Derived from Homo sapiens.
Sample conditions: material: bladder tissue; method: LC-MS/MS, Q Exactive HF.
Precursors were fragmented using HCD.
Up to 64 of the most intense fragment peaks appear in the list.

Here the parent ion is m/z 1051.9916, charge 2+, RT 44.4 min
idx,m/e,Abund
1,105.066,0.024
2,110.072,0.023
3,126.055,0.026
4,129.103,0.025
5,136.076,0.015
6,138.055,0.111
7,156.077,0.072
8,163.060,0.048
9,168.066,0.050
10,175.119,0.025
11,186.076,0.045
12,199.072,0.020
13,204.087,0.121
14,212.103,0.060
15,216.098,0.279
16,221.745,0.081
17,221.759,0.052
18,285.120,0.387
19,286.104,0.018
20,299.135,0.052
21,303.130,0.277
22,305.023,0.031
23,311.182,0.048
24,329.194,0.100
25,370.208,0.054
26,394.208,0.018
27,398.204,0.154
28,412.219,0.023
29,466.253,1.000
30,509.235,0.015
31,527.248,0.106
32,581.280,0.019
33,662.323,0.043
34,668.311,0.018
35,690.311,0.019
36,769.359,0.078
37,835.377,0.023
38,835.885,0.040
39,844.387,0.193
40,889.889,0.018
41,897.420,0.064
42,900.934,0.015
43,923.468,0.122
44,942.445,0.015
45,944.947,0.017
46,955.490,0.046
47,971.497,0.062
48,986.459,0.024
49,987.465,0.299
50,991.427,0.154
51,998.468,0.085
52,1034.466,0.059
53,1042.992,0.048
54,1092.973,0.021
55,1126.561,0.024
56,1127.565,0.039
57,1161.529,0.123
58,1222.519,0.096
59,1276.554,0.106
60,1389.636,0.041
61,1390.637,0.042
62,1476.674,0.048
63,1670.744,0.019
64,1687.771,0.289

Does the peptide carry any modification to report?
No reportable modification.

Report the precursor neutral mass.
The neutral mass is 2101.969 Da, from (m/z − 1.00728) × 2.

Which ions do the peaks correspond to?
  156.077 y1
  466.253 y4
  581.280 y5
  668.311 y6
  769.359 y7
  897.420 y8
  998.468 y9
  1161.529 y10
  1276.554 y11
  1389.636 y12
  1476.674 y13
  1687.771 y15
  844.387 y15++
  900.934 y16++
  216.098 b2
  303.130 b3
  942.445 b9
  1670.744 y15-NH3
  835.377 y15-H2O++
  199.072 b2-NH3
  285.120 b3-H2O
  286.104 b3-NH3
  398.204 b4-H2O
  1042.992 prec-H2O++
  212.103 internal PN
  299.135 internal PNS
  311.182 internal PGR
  412.219 internal SLPN
  527.248 internal PNSLD
  690.311 internal PNSLDY
  110.072 H immonium
  136.076 Y immonium
  835.885 y15-H2O++ 13C
  1390.637 y12 13C

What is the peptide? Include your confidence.
SQSLPNSLDYTQTSDPGRH [near certain]

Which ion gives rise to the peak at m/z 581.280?
m/z 581.280 corresponds to y5, i.e. the last 5 residues (DPGRH), charge 1+.

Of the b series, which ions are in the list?
b2, b3 and b9.

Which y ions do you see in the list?
y1, y4, y5, y6, y7, y8, y9, y10, y11, y12, y13, y15 and y16.